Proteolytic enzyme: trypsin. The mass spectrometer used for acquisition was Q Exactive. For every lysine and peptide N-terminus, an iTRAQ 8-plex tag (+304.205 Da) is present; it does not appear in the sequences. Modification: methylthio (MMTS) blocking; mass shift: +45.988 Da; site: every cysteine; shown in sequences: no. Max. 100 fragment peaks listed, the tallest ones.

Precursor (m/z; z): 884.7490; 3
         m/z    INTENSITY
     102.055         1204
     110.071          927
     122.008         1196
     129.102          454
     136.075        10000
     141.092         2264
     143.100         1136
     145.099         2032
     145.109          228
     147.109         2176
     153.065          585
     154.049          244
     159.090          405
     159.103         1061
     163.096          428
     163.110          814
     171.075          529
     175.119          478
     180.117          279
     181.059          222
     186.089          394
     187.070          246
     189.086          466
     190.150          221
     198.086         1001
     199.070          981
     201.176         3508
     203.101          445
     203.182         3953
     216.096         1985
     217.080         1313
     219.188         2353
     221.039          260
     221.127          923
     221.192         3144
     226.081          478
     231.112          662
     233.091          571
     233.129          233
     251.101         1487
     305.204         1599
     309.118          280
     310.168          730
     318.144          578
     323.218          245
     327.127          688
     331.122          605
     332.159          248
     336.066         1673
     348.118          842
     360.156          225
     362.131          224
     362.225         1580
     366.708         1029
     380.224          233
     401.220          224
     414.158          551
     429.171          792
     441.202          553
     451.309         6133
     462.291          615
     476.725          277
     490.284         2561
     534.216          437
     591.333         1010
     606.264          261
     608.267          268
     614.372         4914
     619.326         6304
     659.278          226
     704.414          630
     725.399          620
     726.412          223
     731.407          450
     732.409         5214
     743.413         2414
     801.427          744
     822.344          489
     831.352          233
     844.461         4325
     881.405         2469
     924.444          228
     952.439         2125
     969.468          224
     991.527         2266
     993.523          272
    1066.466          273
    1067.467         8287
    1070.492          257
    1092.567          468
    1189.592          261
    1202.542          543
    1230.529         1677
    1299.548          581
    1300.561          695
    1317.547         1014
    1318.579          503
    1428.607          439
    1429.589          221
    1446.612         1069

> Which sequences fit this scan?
{"GQELCADYSENTFTEYK": "firm"}

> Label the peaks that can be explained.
{"136.075": "Y immonium", "1067.467": "b7", "619.326": "b3", "451.309": "y1", "732.409": "b4", "614.372": "y2", "844.461": "y4", "490.284": "b2", "881.405": "b5", "743.413": "y3", "991.527": "y5", "952.439": "b6", "216.096": "internal NT", "1230.529": "b8", "336.066": "internal CAD", "362.225": "b1", "251.101": "internal YS", "217.080": "internal SE", "102.055": "E immonium", "1446.612": "b10", "1317.547": "b9", "591.333": "a3", "198.086": "internal NT-18", "199.070": "internal SE-18", "1300.561": "b9-18 M+1", "704.414": "a4", "725.399": "y3-18", "462.291": "a2", "331.122": "internal SEN", "1299.548": "b9-18", "233.091": "internal YS-18", "1092.567": "y6", "1189.592": "y7-17", "221.039": "internal CA", "187.070": "internal AD", "924.444": "a6", "1429.589": "b10-17"}